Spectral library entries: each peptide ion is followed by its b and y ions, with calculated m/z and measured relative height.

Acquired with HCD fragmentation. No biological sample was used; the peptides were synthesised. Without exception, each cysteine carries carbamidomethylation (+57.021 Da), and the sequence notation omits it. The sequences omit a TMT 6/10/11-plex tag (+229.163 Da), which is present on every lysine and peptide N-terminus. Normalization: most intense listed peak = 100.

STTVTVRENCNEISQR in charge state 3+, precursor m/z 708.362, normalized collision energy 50
175.119	100	y1
303.178	15	y2
317.202	30	b1
390.210	25	y3
418.250	39	b2
487.795	3	b7^2
503.294	25	y4
519.298	99	b3
609.338	9	b9^2
618.366	51	b4
632.336	9	y5
689.353	3	b10^2
719.414	36	b5
746.379	14	y6
818.482	8	b6
906.410	7	y7
1020.453	7	y8
1149.495	7	y9

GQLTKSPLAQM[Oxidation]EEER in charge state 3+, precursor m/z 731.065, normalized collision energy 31
175.119	67	y1
287.192	10	b1
304.162	100	y2
415.250	16	b2
433.204	26	y3
493.824	48	b5^2
528.334	18	b3
537.340	93	b6^2
559.761	5	y9^2
562.247	7	y4
585.866	3	b7^2
629.382	9	b4
642.408	61	b8^2
677.927	48	b9^2
741.956	39	b10^2
781.906	3	y11^2
815.474	6	b11^2
832.430	5	y12^2
837.341	4	y6
879.995	12	b12^2
888.972	4	y13^2
908.378	6	y7
944.516	27	b13^2
1009.037	21	b14^2
1073.672	4	b6
1118.515	11	y9
1205.547	5	y10
1354.846	1	b9

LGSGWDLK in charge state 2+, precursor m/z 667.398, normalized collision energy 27
343.254	29	b1
376.276	18	y1
400.276	10	b2
487.308	8	b3
489.360	100	y2
544.329	5	b4
604.387	7	y3
730.409	9	b5
790.466	4	y4
845.435	73	b6
847.488	7	y5
934.520	4	y6
958.520	8	b7
991.541	21	y7

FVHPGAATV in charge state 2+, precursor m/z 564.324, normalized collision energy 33
110.071	2	imm(H)
219.134	10	y2
290.171	1	y3
355.713	4	b4^2
377.239	9	b1
384.224	62	b5^2
419.742	100	b6^2
455.261	74	b7^2
476.307	30	b2
505.785	17	b8^2
515.282	36	y6
613.366	66	b3
767.440	1	b5
838.477	2	b6
909.514	1	b7

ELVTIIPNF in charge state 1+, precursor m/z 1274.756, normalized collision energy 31
359.213	10	b1
377.182	6	y3
472.297	22	b2
490.266	2	y4
571.365	37	b3
672.413	91	b4
785.497	100	b5
898.581	71	b6

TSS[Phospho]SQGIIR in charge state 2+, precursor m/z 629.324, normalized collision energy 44
175.119	100	y1
288.203	13	y2
331.218	26	b1
401.287	3	y3
418.250	9	b2
458.309	12	y4
586.367	5	y5
673.399	16	y6
857.360	5	b6

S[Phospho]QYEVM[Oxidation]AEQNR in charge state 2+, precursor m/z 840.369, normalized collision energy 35
175.119	79	y1
289.162	21	y2
397.169	81	b1
417.220	100	y3
546.263	23	y4
617.300	53	y5
688.290	40	b3
764.336	21	y6
817.333	81	b4
863.404	22	y7
916.401	52	b5
992.447	15	y8
1063.437	13	b6
1134.474	7	b7
1155.510	16	y9
1283.568	17	y10

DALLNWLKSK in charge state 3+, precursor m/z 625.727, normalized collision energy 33
345.197	81	b1
376.276	42	y1
410.786	70	y3^2
416.234	49	b2
463.308	100	y2
467.328	49	y4^2
529.318	72	b3
560.368	72	y5^2
617.390	87	y6^2
642.402	60	b4
673.932	64	y7^2
706.937	77	b8^2
730.474	40	y8^2
750.453	26	b9^2
756.445	57	b5
765.992	74	y9^2
820.566	49	y3
933.650	13	y4
942.525	19	b6

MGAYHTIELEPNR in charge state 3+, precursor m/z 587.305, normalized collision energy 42
175.119	55	y1
289.162	3	y2
361.211	23	b1
386.215	54	y3
395.199	17	b5^2
418.232	52	b2
445.723	16	b6^2
489.269	100	b3
502.265	1	b7^2
515.257	7	y4
566.787	3	b8^2
623.329	2	b9^2
628.341	26	y5
652.333	100	b4
757.384	28	y6
789.392	4	b5
870.468	18	y7
971.516	14	y8
1108.575	1	y9

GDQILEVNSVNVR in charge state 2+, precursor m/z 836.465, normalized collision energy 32
175.119	41	y1
274.187	9	y2
287.192	12	b1
388.230	8	y3
402.219	100	b2
487.299	5	y4
530.277	47	b3
574.331	11	y5
643.361	55	b4
688.374	19	y6
756.445	38	b5
787.442	43	y7
885.488	74	b6
916.485	32	y8
984.556	31	b7
1029.569	51	y9
1098.599	18	b8
1142.653	22	y10
1185.631	14	b9
1270.711	61	y11
1284.700	10	b10
1385.738	10	y12
1398.743	13	b11
1497.811	13	b12

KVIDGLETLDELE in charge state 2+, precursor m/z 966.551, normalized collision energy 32
148.060	7	y1
261.145	14	y2
505.214	1	y4
542.860	14	b6^2
587.428	8	b1
607.381	43	b7^2
657.905	50	b8^2
686.497	6	b2
714.447	15	b9^2
771.961	100	b10^2
799.581	5	b3
836.482	64	b11^2
893.024	8	b12^2
914.608	16	b4
971.629	2	b5
1084.713	5	b6
1213.756	6	b7
1314.803	3	b8
1542.914	2	b10